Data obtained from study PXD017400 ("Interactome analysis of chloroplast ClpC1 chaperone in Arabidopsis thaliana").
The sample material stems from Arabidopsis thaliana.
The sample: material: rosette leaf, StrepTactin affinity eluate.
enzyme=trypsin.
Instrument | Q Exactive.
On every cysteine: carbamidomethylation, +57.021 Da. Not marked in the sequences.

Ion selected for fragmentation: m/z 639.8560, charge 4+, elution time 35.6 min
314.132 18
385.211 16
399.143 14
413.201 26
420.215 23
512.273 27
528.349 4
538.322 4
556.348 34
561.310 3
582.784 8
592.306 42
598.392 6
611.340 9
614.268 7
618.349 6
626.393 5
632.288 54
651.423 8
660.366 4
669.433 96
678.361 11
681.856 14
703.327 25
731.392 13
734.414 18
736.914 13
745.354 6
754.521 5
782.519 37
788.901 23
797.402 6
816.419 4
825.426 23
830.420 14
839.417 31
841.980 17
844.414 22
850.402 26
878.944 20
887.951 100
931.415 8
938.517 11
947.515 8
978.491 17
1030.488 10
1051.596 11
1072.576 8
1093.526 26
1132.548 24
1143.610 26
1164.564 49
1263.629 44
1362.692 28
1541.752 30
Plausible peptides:
#1 AKGVSLLLPTDVVVADKFAPDAN[Deamidated]SK (0.95)
Modified residues: deamidation on N23
Molecular formula: C115H190N28O37
Theoretical neutral mass: 2555.3847 Da
Bonds covered: 15 of 24
From protein: Phosphoglycerate kinase 1, chloroplastic (PGK1, Q9LD57)
Species: Arabidopsis thaliana
Residues whose order the peaks leave open: A1-L6, P20-D21, A22-K25
Fragment matches: 887.951 y17^2+, 669.433 b7, 632.288 y6, 1164.564 y11, 1263.629 y12, 592.306 y17^3+, 782.519 b8, 556.348 b6, 839.417 y16^2+, 1362.692 y13, 512.273 int. PTDVV, 1093.526 y10, 850.402 y8, 703.327 y7, 788.901 y15^2+, 420.215 y4, 878.944 y17-H2O^2+, 978.491 y9, 385.211 int. VVAD, 681.856 y13^2+, 830.420 y16-H2O^2+, 731.392 y14^2+, 611.340 int. PTDVVV, 582.784 y11^2+, 651.423 b7-H2O, 614.268 y6-H2O, 754.521 a8, 528.349 a6